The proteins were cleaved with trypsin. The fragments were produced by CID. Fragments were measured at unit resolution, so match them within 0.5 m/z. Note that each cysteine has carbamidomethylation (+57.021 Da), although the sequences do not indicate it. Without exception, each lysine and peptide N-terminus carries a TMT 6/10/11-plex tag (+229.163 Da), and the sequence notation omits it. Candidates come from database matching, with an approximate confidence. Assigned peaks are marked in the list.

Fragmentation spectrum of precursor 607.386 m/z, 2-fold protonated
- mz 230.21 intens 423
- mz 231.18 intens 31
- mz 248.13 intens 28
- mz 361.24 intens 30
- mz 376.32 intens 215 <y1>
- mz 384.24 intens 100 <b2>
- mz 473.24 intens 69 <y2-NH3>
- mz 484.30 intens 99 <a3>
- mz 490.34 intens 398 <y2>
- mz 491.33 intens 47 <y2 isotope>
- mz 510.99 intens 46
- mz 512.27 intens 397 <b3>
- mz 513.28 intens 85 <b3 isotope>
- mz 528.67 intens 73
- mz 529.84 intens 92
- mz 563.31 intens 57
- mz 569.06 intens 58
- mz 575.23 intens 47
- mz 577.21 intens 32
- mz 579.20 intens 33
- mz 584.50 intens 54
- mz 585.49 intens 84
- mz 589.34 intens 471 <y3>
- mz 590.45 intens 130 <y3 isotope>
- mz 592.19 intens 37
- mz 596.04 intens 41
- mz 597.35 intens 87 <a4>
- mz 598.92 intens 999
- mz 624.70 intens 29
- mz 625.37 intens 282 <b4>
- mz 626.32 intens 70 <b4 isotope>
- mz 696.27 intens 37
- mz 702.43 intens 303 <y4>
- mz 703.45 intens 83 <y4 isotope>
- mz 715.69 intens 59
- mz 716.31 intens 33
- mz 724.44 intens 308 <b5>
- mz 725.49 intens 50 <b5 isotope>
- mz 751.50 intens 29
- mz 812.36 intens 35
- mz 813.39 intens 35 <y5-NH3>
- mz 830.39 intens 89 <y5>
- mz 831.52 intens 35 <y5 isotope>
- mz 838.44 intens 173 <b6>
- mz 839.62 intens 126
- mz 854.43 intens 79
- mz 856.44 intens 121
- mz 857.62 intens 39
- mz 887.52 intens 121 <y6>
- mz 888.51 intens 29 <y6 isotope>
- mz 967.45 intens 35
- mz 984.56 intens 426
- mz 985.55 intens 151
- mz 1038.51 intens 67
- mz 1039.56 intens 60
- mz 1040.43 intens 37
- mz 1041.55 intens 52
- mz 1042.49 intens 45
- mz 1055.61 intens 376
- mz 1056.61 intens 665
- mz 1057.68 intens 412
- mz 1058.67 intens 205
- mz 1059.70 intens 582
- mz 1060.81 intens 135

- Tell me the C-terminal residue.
  K, that is, lysine.

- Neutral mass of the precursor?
  Multiplying (m/z − 1.00728) by 2 gives a neutral mass of 1212.757 Da.

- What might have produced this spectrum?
  PGQLVNK
Chance of being right: 99%

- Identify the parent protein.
  Phosphoprotein associated with glycosphingolipid-enriched microdomains 1 (PAG1, Q9NWQ8), residues 323 to 329.